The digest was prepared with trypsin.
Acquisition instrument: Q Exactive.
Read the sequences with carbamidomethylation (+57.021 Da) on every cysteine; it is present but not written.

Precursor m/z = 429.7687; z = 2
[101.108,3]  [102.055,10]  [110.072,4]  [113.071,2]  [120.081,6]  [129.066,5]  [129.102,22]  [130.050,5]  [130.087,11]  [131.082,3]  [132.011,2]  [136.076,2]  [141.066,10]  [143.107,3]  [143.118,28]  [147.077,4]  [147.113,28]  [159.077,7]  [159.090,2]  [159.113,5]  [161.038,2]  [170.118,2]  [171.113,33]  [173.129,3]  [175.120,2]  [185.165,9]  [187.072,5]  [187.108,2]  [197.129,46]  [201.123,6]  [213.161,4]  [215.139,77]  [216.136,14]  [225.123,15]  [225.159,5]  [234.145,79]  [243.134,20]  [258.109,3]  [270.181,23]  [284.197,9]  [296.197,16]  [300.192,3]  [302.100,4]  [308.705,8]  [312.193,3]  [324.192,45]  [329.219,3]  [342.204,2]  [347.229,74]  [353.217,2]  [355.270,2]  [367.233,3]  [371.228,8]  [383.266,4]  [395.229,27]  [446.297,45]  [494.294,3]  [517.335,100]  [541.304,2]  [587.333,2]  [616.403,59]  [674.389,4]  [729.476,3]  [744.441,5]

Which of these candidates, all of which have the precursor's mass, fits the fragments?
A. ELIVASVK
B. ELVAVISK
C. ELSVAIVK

ELVAVISK, candidate B. Matching b and y ions: 5 for A, 9 for B and 5 for C.

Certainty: 0.99
Interpreted peaks: y1 = 147.113, y2 = 234.145, y3 = 347.229, y4 = 446.297, y5 = 517.335, y6 = 616.403, y6^2 = 308.705, b2 = 243.134, b3 = 342.204, y1-H2O = 129.102, y1-NH3 = 130.087, y2-H2O = 216.136, y3-H2O = 329.219, y6-NH3^2 = 300.192, b2-H2O = 225.123, b3-H2O = 324.192, b4-H2O = 395.229, b5-H2O = 494.294, a1 = 102.055, a2 = 215.139, internal VA-CO = 143.118, internal VA = 171.113, internal IS-CO = 173.129, internal LV-CO = 185.165, internal IS = 201.123, internal LV = 213.161, internal VAV = 270.181, internal LVA = 284.197, internal AVIS = 371.228, internal LVAV = 383.266, imm K = 101.108